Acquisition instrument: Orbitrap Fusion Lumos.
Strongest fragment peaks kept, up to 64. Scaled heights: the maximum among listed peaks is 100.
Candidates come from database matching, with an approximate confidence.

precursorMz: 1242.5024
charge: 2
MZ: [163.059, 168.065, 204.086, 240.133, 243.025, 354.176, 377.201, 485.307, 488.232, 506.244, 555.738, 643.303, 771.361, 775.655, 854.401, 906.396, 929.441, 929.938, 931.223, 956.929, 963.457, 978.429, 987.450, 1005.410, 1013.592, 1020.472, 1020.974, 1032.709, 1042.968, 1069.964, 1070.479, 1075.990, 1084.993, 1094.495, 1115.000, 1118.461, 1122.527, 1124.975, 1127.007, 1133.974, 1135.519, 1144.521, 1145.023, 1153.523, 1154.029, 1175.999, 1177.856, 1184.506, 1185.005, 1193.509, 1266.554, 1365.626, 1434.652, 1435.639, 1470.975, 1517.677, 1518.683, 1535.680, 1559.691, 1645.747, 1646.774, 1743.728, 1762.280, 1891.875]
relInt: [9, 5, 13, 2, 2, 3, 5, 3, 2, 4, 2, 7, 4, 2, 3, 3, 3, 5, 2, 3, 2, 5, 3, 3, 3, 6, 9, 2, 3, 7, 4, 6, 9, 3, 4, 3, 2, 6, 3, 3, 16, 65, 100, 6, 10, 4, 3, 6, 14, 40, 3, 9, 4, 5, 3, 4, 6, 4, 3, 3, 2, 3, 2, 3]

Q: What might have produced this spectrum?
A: {"SVEDFMAAMQRVS(+79.97)T(+79.97)QHEKET": 0.95}

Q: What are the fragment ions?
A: 377.201 -> y3 | 506.244 -> y4 | 643.303 -> y5 | 771.361 -> y6 | 1266.554 -> b11 | 1365.626 -> b12 | 488.232 -> y4-H2O | 854.401 -> y7-H3PO4 | 978.429 -> y16-H3PO4^2 | 1434.652 -> b13-H3PO4 | 1743.728 -> b15-H3PO4 | 1005.410 -> b17-H3PO4^2 | 1133.974 -> b19-H3PO4^2 | 1193.509 -> p-H3PO4^2 | 1435.639 -> b13-H3PO4+i

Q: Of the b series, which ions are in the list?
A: b11 and b12.

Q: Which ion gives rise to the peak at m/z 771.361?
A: m/z 771.361 is due to y6, that is, the last 6 residues (QHEKET), charge 1+.

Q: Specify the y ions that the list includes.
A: y3, y4, y5 and y6.